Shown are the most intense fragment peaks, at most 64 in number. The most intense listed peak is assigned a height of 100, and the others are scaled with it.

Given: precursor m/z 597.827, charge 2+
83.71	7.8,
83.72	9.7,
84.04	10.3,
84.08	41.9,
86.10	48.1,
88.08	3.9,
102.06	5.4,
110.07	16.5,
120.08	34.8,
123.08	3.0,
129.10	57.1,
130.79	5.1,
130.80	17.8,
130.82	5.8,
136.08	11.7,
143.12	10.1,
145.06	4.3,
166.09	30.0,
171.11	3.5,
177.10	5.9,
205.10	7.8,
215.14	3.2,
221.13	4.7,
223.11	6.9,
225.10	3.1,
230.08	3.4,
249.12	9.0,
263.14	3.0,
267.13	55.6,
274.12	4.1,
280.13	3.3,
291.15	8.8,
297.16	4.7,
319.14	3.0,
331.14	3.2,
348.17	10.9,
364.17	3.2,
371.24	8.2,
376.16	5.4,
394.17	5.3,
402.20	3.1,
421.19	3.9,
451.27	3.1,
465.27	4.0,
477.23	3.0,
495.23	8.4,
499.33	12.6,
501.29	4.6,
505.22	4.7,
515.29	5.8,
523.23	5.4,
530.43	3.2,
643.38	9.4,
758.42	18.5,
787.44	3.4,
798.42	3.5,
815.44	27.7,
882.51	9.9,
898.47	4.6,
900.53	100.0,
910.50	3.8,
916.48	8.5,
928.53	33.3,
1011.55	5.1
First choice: RTLKSGDGITF (99%)
Modified residues: none | Chemical formula: C52H87N15O17 | Monoisotopic mass: 1193.6404 Da | Explained intensity: 57%
Ions assigned:
83.71	7.8 unknown,
83.72	9.7 unknown,
84.04	10.3 unknown,
84.08	41.9 imm K-17,
86.10	48.1 imm L/I,
88.08	3.9 unknown,
102.06	5.4 unknown,
110.07	16.5 unknown,
120.08	34.8 imm F,
123.08	3.0 unknown,
129.10	57.1 unknown,
130.79	5.1 unknown,
130.80	17.8 unknown,
130.82	5.8 unknown,
136.08	11.7 unknown,
143.12	10.1 unknown,
145.06	4.3 unknown,
166.09	30.0 y_1,
171.11	3.5 unknown,
177.10	5.9 unknown,
205.10	7.8 unknown,
215.14	3.2 unknown,
221.13	4.7 unknown,
223.11	6.9 unknown,
225.10	3.1 unknown,
230.08	3.4 internal GDG,
249.12	9.0 y_2-18,
263.14	3.0 unknown,
267.13	55.6 y_2,
274.12	4.1 unknown,
280.13	3.3 unknown,
291.15	8.8 unknown,
297.16	4.7 unknown,
319.14	3.0 unknown,
331.14	3.2 unknown,
348.17	10.9 unknown,
364.17	3.2 unknown,
371.24	8.2 b_3,
376.16	5.4 unknown,
394.17	5.3 unknown,
402.20	3.1 unknown,
421.19	3.9 unknown,
451.27	3.1 unknown,
465.27	4.0 unknown,
477.23	3.0 unknown,
495.23	8.4 unknown,
499.33	12.6 b_4,
501.29	4.6 unknown,
505.22	4.7 unknown,
515.29	5.8 b_10^2+,
523.23	5.4 unknown,
530.43	3.2 unknown,
643.38	9.4 b_6,
758.42	18.5 b_7,
787.44	3.4 unknown,
798.42	3.5 unknown,
815.44	27.7 b_8,
882.51	9.9 unknown,
898.47	4.6 unknown,
900.53	100.0 a_9,
910.50	3.8 b_9-18,
916.48	8.5 unknown,
928.53	33.3 b_9,
1011.55	5.1 b_10-18

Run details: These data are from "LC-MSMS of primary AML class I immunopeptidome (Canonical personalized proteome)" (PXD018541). The sample comes from Homo sapiens. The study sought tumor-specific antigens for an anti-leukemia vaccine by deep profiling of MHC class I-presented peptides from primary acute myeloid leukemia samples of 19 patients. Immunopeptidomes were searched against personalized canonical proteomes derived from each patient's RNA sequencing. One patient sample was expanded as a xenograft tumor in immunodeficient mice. The sample: material: leukemic blasts; clinical group: acute myeloid leukemia; extract: MHC class I peptides. These peptides were analyzed without prior protease digestion. Spectra from Q Exactive HF.